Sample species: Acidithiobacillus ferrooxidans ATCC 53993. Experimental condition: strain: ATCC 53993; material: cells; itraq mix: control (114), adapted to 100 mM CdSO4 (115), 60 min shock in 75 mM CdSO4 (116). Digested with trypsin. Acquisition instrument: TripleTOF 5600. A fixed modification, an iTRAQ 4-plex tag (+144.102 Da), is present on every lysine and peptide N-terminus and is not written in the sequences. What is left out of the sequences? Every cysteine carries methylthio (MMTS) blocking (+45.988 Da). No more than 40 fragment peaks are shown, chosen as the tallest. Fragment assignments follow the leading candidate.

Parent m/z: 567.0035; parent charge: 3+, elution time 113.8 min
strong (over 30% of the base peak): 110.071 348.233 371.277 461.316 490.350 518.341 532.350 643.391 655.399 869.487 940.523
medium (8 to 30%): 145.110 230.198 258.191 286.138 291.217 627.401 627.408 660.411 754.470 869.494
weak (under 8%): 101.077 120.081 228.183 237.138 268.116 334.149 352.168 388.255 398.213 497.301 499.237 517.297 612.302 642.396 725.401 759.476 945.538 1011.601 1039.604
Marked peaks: y_1+ +K = 291.217; y_2+ +G = 348.233; y_3+ +L = 461.316; y_4+ +A = 532.350; y_5+ +Q = 660.411; y_6+ +V = 759.476; y_8+ +DA = 945.538; b_1+ +I = 258.191; b_2+ +L = 371.277; b_3+ +F = 518.341; b_4+ +H = 655.399; b_5+ +V = 754.470; b_6+ +D = 869.494; b_7+ +A = 940.523; b_8+ +V = 1039.604; y_5-NH3+ = 643.391; a_1+ = 230.198; a_3+ = 490.350; a_4+ = 627.401; a_8+ = 1011.601; internal VDA = 286.138; internal LFH = 398.213; immonium H = 110.071; immonium F = 120.081; intact tag = 145.110
Sequence: ILFHVDAVQALGK - 99%
PTMs: only the fixed ones
Chemical formula: C74[13C]6H131N19[15N]2O19
Calculated monoisotopic mass: 1698.0072 Da
Explained intensity: 79%
Backbone bonds with an ion: 12 of 12